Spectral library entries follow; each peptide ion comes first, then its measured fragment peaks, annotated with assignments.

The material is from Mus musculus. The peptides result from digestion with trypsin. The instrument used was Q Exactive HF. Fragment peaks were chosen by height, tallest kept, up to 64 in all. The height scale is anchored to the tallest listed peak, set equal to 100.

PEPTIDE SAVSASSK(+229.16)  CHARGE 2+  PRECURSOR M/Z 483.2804
[
	136.076 5
	141.103 5
	143.119 5 (internal AV-CO)
	157.062 4
	157.098 3
	159.077 84 (b2+)
	159.114 14 (internal VS-CO)
	169.098 14 (internal VS-H2O)
	171.114 2 (internal AV)
	173.151 8
	175.120 8
	176.161 3
	185.093 9
	185.130 6
	186.154 5
	187.109 18 (internal VS)
	188.093 5
	188.161 3
	195.114 3
	201.088 3
	210.088 7
	212.140 3
	212.557 8
	213.124 16
	221.161 3
	228.099 18 (internal SAS-H2O)
	229.168 4
	230.171 81 (cleaved tag)
	236.104 10
	240.135 15 (b3-H2O+)
	246.109 4 (internal SAS)
	257.664 2
	258.146 15 (b3+)
	281.126 7
	284.162 4
	297.121 4
	299.136 9
	313.245 3
	327.168 9 (b4-H2O+)
	345.178 4 (b4+)
	359.214 4
	361.221 3
	376.277 59 (y1+)
	383.240 8
	414.224 6
	445.300 3 (y2-H2O+)
	463.310 54 (y2+)
	473.330 5
	474.306 3
	514.321 4
	532.333 6 (y3-H2O+)
	549.340 3
	550.342 100 (y3+)
	560.327 3
	571.360 3
	603.370 5 (y4-H2O+)
	607.347 3
	621.380 47 (y4+)
	672.392 3
	690.402 11 (y5-H2O+)
	707.410 3
	708.412 76 (y5+)
	807.483 4 (y6+)
	809.419 3
]
Assignment confidence: 90%

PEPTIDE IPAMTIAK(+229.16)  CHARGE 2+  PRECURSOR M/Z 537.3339
[
	136.076 2
	141.102 43 (internal PA-CO)
	160.079 3
	169.097 82 (internal PA)
	173.150 2
	175.090 3 (internal AM-CO)
	175.119 2
	176.160 2
	179.049 2
	183.149 16 (a2+)
	186.153 2
	187.144 7 (internal TI-CO)
	203.085 5 (internal AM)
	205.101 3 (internal MT-CO)
	211.144 26 (b2+)
	211.759 4
	211.765 3
	215.085 4 (internal MT-H2O)
	215.139 3 (internal TI)
	229.167 2
	230.170 39 (cleaved tag)
	233.096 4 (internal MT)
	255.116 2
	264.171 4 (b3-H2O+)
	270.145 3
	276.101 2
	282.181 13 (b3+)
	286.122 6 (internal AMT-H2O)
	299.061 2
	300.061 2
	300.138 15 (internal PAM)
	301.207 2
	304.132 5 (internal AMT)
	328.169 2
	337.223 4
	356.164 2
	357.160 2
	373.190 2
	375.273 2
	376.276 53 (y1+)
	383.175 21
	387.741 2 (y5-H2O++)
	399.206 2
	401.185 8 (internal PAMT)
	414.291 4
	431.318 2
	446.309 3
	447.313 100 (y2+)
	486.274 2
	496.259 3 (b5-H2O+)
	530.293 2
	542.350 5
	559.395 2
	560.397 37 (y3+)
	613.387 2
	617.418 2
	643.434 2 (y4-H2O+)
	661.445 43 (y4+)
	671.430 3
	774.475 3 (y5-H2O+)
	792.486 20 (y5+)
	845.512 2 (y6-H2O+)
	863.523 18 (y6+)
	960.576 2 (y7+)
]
Assignment confidence: 99%

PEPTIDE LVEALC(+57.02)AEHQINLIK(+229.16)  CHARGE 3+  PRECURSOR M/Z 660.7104
[
	120.081 12
	133.043 9 (immonium C(cam))
	155.082 4
	155.093 7
	157.134 5
	159.092 7
	173.092 9 (internal EA-CO)
	175.119 5
	183.077 5 (internal EA-H2O)
	183.113 6
	185.165 74 (a2+)
	188.160 7
	199.108 7
	201.087 15 (internal EA)
	201.124 5 (internal VE-CO)
	213.160 32 (b2+)
	221.103 6
	227.103 5
	228.134 6 (internal IN)
	229.119 10 (internal VE)
	230.170 77 (cleaved tag)
	232.075 5 (internal C(+57.02)A)
	249.098 12 (internal EH-H2O)
	266.125 15 (internal HQ)
	267.109 9 (internal EH)
	300.155 6 (internal VEA)
	314.171 6 (internal EAL)
	341.146 7
	342.130 7
	342.203 7 (b3+)
	343.254 5
	350.760 7
	361.117 9 (internal C(+57.02)AE)
	365.182 4
	376.276 100 (y1+)
	395.168 5 (internal EHQ)
	423.813 5
	453.818 12
	466.205 6 (internal AEHQ)
	467.816 36
	473.329 6
	489.360 32 (y2+)
	491.303 13
	498.177 5 (internal C(+57.02)AEH)
	510.360 8
	515.204 6
	524.358 17
	589.878 7
	602.444 17 (y3+)
	624.389 7
	626.236 8
	637.303 6
	641.908 6
	677.382 6
	699.462 4 (y4-NH3+)
	716.487 25 (y4+)
	739.320 5
	752.487 5
	792.410 6
	810.358 4
	829.571 19 (y5+)
	940.600 5 (y6-NH3+)
	957.631 7 (y6+)
	1018.505 4
]
Assignment confidence: 99%